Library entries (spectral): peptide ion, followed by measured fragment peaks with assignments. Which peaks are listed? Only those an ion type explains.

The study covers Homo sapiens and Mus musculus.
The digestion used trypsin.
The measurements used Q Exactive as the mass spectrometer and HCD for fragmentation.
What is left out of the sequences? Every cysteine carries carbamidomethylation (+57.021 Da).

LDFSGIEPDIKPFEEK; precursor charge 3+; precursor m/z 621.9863
129.102 : 100% (y1-H2O)
130.086 : 33% (y1-NH3)
147.113 : 44% (y1)
201.123 : 56% (a2)
229.118 : 40% (b2)
258.145 : 37% (y2-H2O)
276.156 : 8% (y2)
326.170 : 9% (int(PDI))
387.190 : 10% (y3-H2O)
551.795 : 34% (y9 2+)
607.308 : 39% (y10-H2O 2+)
616.319 : 8% (y10 2+)
649.319 : 43% (y5)
777.406 : 19% (y6)
818.415 : 7% (y14 2+)
890.491 : 21% (y7)
1102.578 : 54% (y9)
1231.610 : 10% (y10)
Assignment confidence: firm, 99%

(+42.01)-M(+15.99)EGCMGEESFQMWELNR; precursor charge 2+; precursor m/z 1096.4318
175.119 : 47% (y1)
190.053 : 46% (b1)
289.161 : 43% (y2)
319.096 : 18% (b2)
329.093 : 15% (int(EGC-H2O))
347.102 : 21% (int(EGC))
376.117 : 26% (b3)
402.246 : 67% (y3)
531.288 : 100% (y4)
536.150 : 48% (b4)
717.369 : 92% (y5)
848.411 : 23% (y6)
976.460 : 21% (y7)
1123.533 : 26% (y8)
1210.575 : 56% (y9)
1339.604 : 22% (y10)
1468.667 : 17% (y11)
1525.654 : 87% (y12)
1656.716 : 23% (y13)
Assignment confidence: firm, 99%

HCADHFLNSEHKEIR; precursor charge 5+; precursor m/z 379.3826
133.043 : 13% (imm C(cam))
158.092 : 7% (y1-NH3)
175.119 : 100% (y1)
288.203 : 58% (y2)
298.097 : 13% (b2)
300.161 : 29% (y7 3+)
311.113 : 47% (b5 2+)
338.181 : 25% (y8 3+)
341.703 : 46% (y5 2+)
384.647 : 41% (b6 2+)
397.219 : 9% (y6-H2O 2+)
399.236 : 11% (y3-H2O)
417.245 : 29% (y3)
449.740 : 12% (y7 2+)
484.163 : 35% (b4)
545.345 : 38% (y4)
621.220 : 48% (b5)
682.400 : 7% (y5)
Assignment confidence: firm, 99%

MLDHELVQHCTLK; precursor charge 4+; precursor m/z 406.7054
129.102 : 100% (y1-H2O)
130.087 : 59% (y1-NH3)
147.113 : 57% (y1)
217.137 : 20% (a2)
260.197 : 10% (y2)
329.671 : 10% (y5 2+)
384.695 : 9% (y6-H2O 2+)
422.216 : 16% (y10 3+)
443.228 : 5% (y7 2+)
460.564 : 14% (y11 3+)
498.260 : 12% (y12 3+)
521.272 : 19% (y4)
658.333 : 20% (y5)
769.372 : 10% (y6-NH3)
Assignment confidence: firm, 99%

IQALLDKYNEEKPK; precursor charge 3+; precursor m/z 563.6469
129.103 : 100% (y1-H2O)
130.087 : 24% (y1-NH3)
136.076 : 40% (imm Y)
147.113 : 24% (y1)
225.123 : 25% (b2-NH3)
226.155 : 18% (y2-H2O)
242.150 : 48% (b2)
244.166 : 73% (y2)
313.187 : 24% (b3)
372.262 : 10% (y3)
575.791 : 15% (y9 2+)
632.333 : 31% (y10 2+)
688.875 : 22% (y11 2+)
715.880 : 13% (y12-NH3 2+)
724.394 : 84% (y12 2+)
744.389 : 15% (y6)
779.914 : 30% (y13-NH3 2+)
788.428 : 17% (y13 2+)
788.926 : 18% (y13 2+ isotope)
907.449 : 30% (y7)
1150.567 : 15% (y9)
Assignment confidence: firm, 99%

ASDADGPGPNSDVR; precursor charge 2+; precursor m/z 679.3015
141.066 : 15% (b2-H2O)
159.077 : 16% (b2)
175.119 : 49% (y1)
256.094 : 35% (b3-H2O)
274.104 : 46% (b3)
274.188 : 45% (y2)
421.215 : 37% (y8 2+)
449.723 : 14% (y9 2+)
687.341 : 40% (y6)
744.367 : 31% (y7)
841.415 : 100% (y8)
898.439 : 88% (y9)
1013.473 : 37% (y10)
Assignment confidence: firm, 99%